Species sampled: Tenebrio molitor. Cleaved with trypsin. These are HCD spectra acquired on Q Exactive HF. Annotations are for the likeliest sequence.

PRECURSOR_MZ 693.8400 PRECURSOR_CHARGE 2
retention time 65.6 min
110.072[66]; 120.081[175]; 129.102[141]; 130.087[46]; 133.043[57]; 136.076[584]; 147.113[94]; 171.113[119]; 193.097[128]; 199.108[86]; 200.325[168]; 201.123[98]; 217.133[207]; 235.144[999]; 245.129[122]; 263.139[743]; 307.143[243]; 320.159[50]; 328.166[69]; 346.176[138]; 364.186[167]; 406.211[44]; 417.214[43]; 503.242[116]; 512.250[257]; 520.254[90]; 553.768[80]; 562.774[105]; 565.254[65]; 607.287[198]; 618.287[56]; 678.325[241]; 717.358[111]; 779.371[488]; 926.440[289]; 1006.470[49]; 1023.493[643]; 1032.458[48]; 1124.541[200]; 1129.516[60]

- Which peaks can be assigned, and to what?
  immonium F 120.08, y1-18 129.10, y1-17 130.09, immonium C(cam) 133.04, immonium Y 136.08, y1 147.11, TP-28 internal 171.11, TP internal 199.11, VT internal 201.12, a2 235.14, b2-18 245.13, b2 263.14, y2 307.14, FTA internal 320.16, b3-18 346.18, b3 364.19, y3 406.21, PFTA internal 417.21, y9-18^2 503.24, y9^2 512.25, y4 520.25, y10-18^2 553.77, y10^2 562.77, y5 607.29, PFTASN internal 618.29, y6 678.33, y7 779.37, y8 926.44, y9-17 1006.47, y9 1023.49, y10 1124.54

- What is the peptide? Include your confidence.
  YVTPFTASNVC[Carbamidomethyl]K
Conf.: near certain, 99%

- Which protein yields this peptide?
  Apolipophorin (GEV33_014302, A0A8J6LD42), residues 3327 to 3338.

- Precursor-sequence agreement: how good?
  The error is +0.4 ppm relative to the theoretical m/z of 693.8397.